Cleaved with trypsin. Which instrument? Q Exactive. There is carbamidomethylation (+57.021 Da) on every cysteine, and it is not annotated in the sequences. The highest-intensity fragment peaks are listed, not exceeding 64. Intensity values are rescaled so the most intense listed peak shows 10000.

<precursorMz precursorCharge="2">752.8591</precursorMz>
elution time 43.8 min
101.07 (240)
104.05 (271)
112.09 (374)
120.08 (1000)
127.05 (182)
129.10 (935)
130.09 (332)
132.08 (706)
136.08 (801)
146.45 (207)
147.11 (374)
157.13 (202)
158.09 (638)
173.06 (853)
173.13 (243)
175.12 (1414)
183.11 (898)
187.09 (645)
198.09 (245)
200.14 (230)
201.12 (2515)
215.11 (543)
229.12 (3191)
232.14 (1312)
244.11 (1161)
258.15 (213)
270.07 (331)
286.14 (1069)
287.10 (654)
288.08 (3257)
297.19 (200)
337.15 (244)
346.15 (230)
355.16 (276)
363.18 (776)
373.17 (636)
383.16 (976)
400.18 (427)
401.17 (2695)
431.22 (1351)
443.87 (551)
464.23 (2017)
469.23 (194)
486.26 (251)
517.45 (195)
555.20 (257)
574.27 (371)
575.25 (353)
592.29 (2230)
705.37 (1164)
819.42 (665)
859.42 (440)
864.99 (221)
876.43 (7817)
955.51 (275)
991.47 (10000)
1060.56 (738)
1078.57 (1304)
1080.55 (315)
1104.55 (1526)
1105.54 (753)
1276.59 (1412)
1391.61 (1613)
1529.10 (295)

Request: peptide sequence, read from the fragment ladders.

For the precursor at m/z 752.8591 in charge state 2+, the neutral mass is 1503.704 Da.

From a start of water plus a proton (19.018), the y ions read from the C-terminal end:
y1 175.12: +156.10 = R
y2 232.14: +57.02 = G
y3 363.18: +131.04 = M
y4 464.23: +101.05 = T
y5 592.29: +128.06 = Q
y6 705.37: +113.08 = L/I
y7 819.42: +114.05 = N
y8 876.43: +57.01 = G
y9 991.47: +115.04 = D
y10 1104.55: +113.08 = L/I
y12 1276.59: +172.04 = possibly D + G
y13 1391.61: +115.02 = D
From the final y ion to the whole peptide (MH+): 113.10 = L/I

b series | from N-terminus | start H+ (1.007):
b2 229.12: +228.11 = possibly D + L/I, or E + V, or M + P
b3 286.14: +57.02 = G
b4 401.17: +115.03 = D

The match is IDGDIDGNIQTMGR (calculated mass 1503.699 Da). Telling L from I takes more than these masses.

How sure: 99%
Assigned peaks:
y1+	175.12
y2+	232.14
y3+	363.18
y4+	464.23
y5+	592.29
y6+	705.37
y7+	819.42
y8+	876.43
y9+	991.47
y10+	1104.55
y12+	1276.59
y13+	1391.61
b2+	229.12
b3+	286.14
b4+	401.17
y1-NH3+	158.09
y2-NH3+	215.11
y3-NH3+	346.15
y5-H2O+	574.27
y5-NH3+	575.25
y8-NH3+	859.42
b4-H2O+	383.16
a2+	201.12
a3+	258.15
a4+	373.17
DG internal	173.06
DGN internal	287.10
DGD internal	288.08
IDGN internal	400.18
Imm-Q	101.07
Imm-M	104.05
Imm-R-NH3	112.09